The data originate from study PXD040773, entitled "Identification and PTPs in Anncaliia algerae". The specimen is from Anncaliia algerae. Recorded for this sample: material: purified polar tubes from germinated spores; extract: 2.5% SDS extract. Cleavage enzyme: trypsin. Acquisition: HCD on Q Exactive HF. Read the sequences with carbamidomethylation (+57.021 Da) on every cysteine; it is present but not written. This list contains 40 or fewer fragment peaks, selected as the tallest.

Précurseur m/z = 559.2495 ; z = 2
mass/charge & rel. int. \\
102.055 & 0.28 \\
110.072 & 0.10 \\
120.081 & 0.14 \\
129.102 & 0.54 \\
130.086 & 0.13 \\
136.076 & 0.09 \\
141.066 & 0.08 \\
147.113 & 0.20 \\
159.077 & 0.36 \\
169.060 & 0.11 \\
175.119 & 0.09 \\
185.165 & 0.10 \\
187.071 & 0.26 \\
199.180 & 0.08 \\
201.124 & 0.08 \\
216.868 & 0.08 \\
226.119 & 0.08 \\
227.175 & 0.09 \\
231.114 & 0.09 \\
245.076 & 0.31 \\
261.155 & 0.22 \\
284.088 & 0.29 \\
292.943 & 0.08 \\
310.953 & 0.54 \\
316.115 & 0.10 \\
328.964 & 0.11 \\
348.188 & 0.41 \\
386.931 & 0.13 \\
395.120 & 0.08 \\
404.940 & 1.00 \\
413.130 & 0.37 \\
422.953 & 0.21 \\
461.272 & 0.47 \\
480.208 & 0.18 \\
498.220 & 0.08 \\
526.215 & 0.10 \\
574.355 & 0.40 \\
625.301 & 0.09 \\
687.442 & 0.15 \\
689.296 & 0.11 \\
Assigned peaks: 102.055 [imm(E)], 129.102 [y1-H2O], 130.086 [y1-NH3], 136.076 [imm(Y)], 147.113 [y1], 159.077 [a2], 169.060 [b2-H2O], 187.071 [b2], 316.115 [b3], 625.301 [y5-CH4SO], 689.296 [y5]
Top candidate: DAELM(+15.99)MTYK
Confidence: low, 60%
Competing matches: DAELMM(+15.99)TYK - very low, 35%
The fragments leave the site open.
Protein: Chaperone DnaK (H312_03534, A0A059EWH9)
Protein's organism: Anncaliia algerae